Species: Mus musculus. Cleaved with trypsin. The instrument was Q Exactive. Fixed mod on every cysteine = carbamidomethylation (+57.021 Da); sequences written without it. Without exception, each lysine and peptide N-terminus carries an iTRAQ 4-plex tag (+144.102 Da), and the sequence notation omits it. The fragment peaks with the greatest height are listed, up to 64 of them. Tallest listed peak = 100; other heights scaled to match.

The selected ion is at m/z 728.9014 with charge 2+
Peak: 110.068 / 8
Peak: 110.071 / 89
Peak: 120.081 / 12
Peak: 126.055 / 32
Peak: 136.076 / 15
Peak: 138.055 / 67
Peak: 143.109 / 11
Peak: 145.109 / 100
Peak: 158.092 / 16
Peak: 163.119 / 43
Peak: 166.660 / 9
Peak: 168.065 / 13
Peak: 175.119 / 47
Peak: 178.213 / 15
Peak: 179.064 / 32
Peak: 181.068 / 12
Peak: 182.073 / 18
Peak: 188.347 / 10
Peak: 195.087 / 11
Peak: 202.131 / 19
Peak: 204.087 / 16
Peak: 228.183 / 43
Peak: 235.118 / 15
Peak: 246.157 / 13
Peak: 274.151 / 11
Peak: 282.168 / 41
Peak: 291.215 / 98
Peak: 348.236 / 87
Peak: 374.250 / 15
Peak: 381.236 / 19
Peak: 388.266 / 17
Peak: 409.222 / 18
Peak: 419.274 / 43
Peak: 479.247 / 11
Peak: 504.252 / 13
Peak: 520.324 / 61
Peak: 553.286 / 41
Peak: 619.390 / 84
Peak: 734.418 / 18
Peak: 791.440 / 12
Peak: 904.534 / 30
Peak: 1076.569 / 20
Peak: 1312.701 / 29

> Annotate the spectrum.
cleaved tag = 145.109 | y1 = 291.215 | imm(H) = 110.071 | y2 = 348.236 | y5 = 619.390 | y4 = 520.324 | y3 = 419.274 | b4 = 553.286 | b1 = 282.168 | y10 = 1076.569 | b2 = 381.236 | y6 = 734.418 | y7 = 791.440

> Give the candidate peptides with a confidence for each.
HVGDLGN(+0.98)VTAGK
Estimated confidence: very strong
Runners-up: none in contention

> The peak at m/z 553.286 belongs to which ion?
m/z 553.286 is identified as b4, representing the first 4 residues (HVGD), charge 1+.

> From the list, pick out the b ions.
b1, b2 and b4.

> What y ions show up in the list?
y1, y2, y3, y4, y5, y6, y7 and y10.